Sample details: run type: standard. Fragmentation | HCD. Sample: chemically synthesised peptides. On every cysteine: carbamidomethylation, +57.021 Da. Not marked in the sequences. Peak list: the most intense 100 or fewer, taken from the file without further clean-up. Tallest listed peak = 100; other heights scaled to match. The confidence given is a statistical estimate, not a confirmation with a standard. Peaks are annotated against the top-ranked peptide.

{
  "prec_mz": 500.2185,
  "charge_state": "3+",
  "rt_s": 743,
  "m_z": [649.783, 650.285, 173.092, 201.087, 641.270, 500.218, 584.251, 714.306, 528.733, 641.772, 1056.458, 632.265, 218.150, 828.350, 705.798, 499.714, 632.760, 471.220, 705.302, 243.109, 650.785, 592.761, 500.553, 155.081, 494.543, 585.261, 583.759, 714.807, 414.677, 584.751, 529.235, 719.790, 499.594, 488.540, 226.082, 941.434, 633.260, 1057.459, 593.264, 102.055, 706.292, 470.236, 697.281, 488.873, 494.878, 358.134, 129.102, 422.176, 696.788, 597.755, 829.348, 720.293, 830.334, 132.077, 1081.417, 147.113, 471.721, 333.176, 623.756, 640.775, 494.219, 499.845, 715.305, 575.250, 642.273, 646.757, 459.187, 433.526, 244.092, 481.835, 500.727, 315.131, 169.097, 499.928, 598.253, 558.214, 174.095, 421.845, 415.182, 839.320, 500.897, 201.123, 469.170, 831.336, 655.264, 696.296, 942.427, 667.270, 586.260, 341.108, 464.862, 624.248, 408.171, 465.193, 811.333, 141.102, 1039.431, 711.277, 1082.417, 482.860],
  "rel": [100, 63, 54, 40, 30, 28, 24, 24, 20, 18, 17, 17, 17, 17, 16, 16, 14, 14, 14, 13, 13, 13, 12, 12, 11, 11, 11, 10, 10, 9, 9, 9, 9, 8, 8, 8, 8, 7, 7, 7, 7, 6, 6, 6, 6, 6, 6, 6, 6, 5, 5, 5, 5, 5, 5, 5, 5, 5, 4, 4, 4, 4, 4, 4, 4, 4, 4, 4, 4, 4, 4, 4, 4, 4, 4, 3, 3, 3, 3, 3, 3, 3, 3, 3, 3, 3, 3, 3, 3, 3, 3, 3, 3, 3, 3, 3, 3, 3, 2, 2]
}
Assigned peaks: 147.113 -> y1 +K | 218.150 -> y2 +A | 333.176 -> y3 +D | 470.236 -> y4 +H | 714.306 -> y6 +ED | 828.350 -> y7 +N | 414.677 -> y7++ | 941.434 -> y8 +L | 471.220 -> y8++ | 1056.458 -> y9 +D | 528.733 -> y9++ | 592.761 -> y10++ +Q | 649.783 -> y11++ +N | 433.526 -> y11+++ | 201.087 -> b2 +AE | 315.131 -> b3 +N | 558.214 -> b5 +QD | 129.102 -> y1-H2O | 201.123 -> y2-NH3 | 696.296 -> y6-H2O | 697.281 -> y6-NH3 | 1039.431 -> y9-NH3 | 583.759 -> y10-H2O++ | 584.251 -> y10-NH3++ | 640.775 -> y11-H2O++ | 641.270 -> y11-NH3++ | 705.302 -> y12-H2O++ | 705.798 -> y12-NH3++ | 173.092 -> a2 | 494.219 -> parent-H2O+++ | 494.543 -> parent-NH3+++ | 500.218 -> parent+++ | 226.082 -> EN-H2O internal | 243.109 -> NQ internal | 244.092 -> EN internal | 358.134 -> NQD internal | 102.055 -> immonium E | 174.095 -> a2 M+1 | 415.182 -> y7++ M+1 | 471.721 -> y8++ M+1 | 494.878 -> parent-NH3+++ M+1 | 500.553 -> parent+++ M+1 | 529.235 -> y9++ M+1 | 584.751 -> y10-NH3++ M+1 | 593.264 -> y10++ M+1 | 641.772 -> y11-NH3++ M+1 | 642.273 -> y11-NH3++ M+2 | 650.285 -> y11++ M+1 | 650.785 -> y11++ M+2 | 715.305 -> y6 M+1 | 829.348 -> y7 M+1 | 1057.459 -> y9 M+1
Best match: AENQDLNEDHDAK (0.99)
Mods: none | Monoisotopic mass: 1497.6332 Da | Share of listed intensity explained: 74% | Observed mass: 1497.634 Da | Order not shown by the fragments: A1-E2, E8-D9